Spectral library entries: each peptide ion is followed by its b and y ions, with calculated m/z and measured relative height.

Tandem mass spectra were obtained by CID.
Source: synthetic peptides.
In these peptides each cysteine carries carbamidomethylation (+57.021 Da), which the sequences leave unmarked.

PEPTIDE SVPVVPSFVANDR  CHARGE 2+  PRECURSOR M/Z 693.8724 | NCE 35
482.297 5 b5
600.822 100 y11^2+
905.448 21 y8
1004.516 3 y9
1200.637 2 y11

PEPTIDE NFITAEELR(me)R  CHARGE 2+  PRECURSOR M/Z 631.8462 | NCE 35
262.119 49 b2
345.236 7 y2
375.203 78 b3
394.225 10 y6^2+
444.749 20 y7^2+
458.320 55 y3
476.250 13 b4
501.291 39 y8^2+
544.790 7 b9^2+
547.287 6 b5
574.825 43 y9^2+
587.362 50 y4
676.330 11 b6
716.405 9 y5
787.442 21 y6
805.373 12 b7
888.490 38 y7
918.457 7 b8
1001.574 11 y8
1088.573 100 b9

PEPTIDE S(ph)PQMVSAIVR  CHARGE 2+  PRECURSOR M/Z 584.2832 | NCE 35
175.119 8 y1
265.058 4 b2
274.187 21 y2
322.708 2 y6^2+
387.271 16 y3
388.228 5 y7^2+
393.117 31 b3
452.258 22 y8^2+
458.309 28 y4
500.784 13 y9^2+
524.157 43 b4
545.341 100 y5
623.226 33 b5
644.409 89 y6
710.258 10 b6
775.449 57 y7
781.295 1 b7
894.379 8 b8
903.508 5 y8
993.448 10 b9

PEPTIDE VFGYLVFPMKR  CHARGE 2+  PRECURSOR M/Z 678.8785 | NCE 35
247.144 8 b2
303.214 4 y2
304.166 15 b3
389.226 5 y6^2+
434.254 6 y3
445.768 8 y7^2+
467.229 9 b4
531.307 58 y4
555.810 65 y9^2+
580.313 34 b5
591.823 5 b10^2+
629.344 47 y10^2+
777.444 100 y6
826.450 10 b7
890.528 75 y7
923.503 4 b8
1053.591 8 y8
1054.543 4 b9
1110.613 26 y9
1182.638 3 b10

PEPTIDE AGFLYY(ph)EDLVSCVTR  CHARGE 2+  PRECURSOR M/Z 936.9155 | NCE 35
276.167 3 y2
375.235 2 y3
389.218 3 b4
535.266 13 y4
552.282 4 b5
622.298 100 y5
721.366 32 y6
742.810 5 y11^2+
795.311 8 b6
799.352 16 y12^2+
834.450 10 y7
872.886 4 y13^2+
901.397 2 y14^2+
924.354 6 b7
949.477 13 y8
1039.381 8 b8
1078.520 17 y9
1152.465 22 b9
1251.533 60 b10
1321.549 29 y10
1338.565 5 b11
1484.613 24 y11
1498.596 2 b12
1597.664 7 b13
1698.712 2 b14

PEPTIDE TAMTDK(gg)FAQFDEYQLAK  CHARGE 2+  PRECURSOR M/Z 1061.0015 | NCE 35
331.234 4 y3
405.180 2 b4
459.293 14 y4
520.207 6 b5
554.758 1 b9^2+
606.798 9 y10^2+
622.356 16 y5
750.327 1 b12^2+
751.398 29 y6
762.345 19 b6
801.402 22 y12^2+
831.859 2 b13^2+
858.915 11 y13^2+
866.425 49 y7
895.888 3 b14^2+
909.413 75 b7
952.430 8 b15^2+
974.959 43 y15^2+
980.451 35 b8
987.949 6 b16^2+
1010.478 4 y16^2+
1013.494 72 y8
1108.509 24 b9
1141.552 59 y9
1212.589 100 y10
1255.578 18 b10
1359.658 69 y11
1370.604 14 b11
1499.647 9 b12
1601.796 19 y12
1662.710 10 b13
1716.823 7 y13
1790.769 11 b14
1817.870 4 y14
1903.853 9 b15
1974.890 4 b16

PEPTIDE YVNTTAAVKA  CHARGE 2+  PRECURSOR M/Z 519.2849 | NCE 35
218.150 22 y2
263.139 23 b2
317.218 4 y3
377.182 6 b3
388.255 6 y4
437.753 1 y9^2+
459.293 16 y5
474.761 13 b9^2+
478.230 4 b4
560.340 9 y6
579.277 4 b5
650.314 3 b6
661.388 12 y7
721.352 5 b7
775.431 100 y8
820.420 37 b8
874.499 3 y9

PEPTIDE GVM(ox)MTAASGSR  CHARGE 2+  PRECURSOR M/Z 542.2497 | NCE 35
175.119 2 y1
262.151 4 y2
304.133 18 b3
319.172 24 y3
406.204 27 y4
435.173 6 b4
464.205 100 y9^2+
477.242 33 y5
513.739 3 y10^2+
536.221 9 b5
548.279 27 y6
607.258 19 b6
649.326 21 y7
678.295 19 b7
765.327 18 b8
780.367 27 y8
822.348 3 b9
909.380 3 b10
927.402 7 y9

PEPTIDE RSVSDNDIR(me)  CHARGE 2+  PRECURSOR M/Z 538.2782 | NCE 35
189.135 10 y1
302.219 79 y2
343.209 2 b3
430.241 2 b4
531.289 28 y4
545.268 25 b5
646.315 2 y5
659.311 2 b6
733.348 3 y6
774.338 100 b7
832.416 3 y7
887.422 15 b8
919.448 8 y8

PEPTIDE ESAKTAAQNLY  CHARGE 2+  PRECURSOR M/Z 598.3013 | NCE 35
182.081 9 y1
217.082 5 b2
288.119 4 b3
295.165 6 y2
409.208 9 y3
416.214 6 b4
451.222 20 b9^2+
454.745 2 y8^2+
490.264 9 y9^2+
507.764 100 b10^2+
517.262 9 b5
533.780 4 y10^2+
537.267 55 y4
588.299 18 b6
608.304 6 y5
659.336 13 b7
679.341 3 y6
780.389 6 y7
787.394 30 b8
901.437 23 b9
908.484 4 y8
979.521 10 y9
1014.521 19 b10

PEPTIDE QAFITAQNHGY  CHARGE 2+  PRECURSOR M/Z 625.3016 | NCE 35
200.103 3 b2
239.103 1 y2
347.171 13 b3
376.162 2 y3
452.220 8 y8^2+
460.255 7 b4
490.204 12 y4
506.254 3 b9^2+
525.754 10 y9^2+
534.765 4 b10^2+
561.303 4 b5
618.263 7 y5
689.300 37 y6
760.399 2 b7
790.348 100 y7
903.432 22 y8
1050.500 19 y9
1121.537 1 y10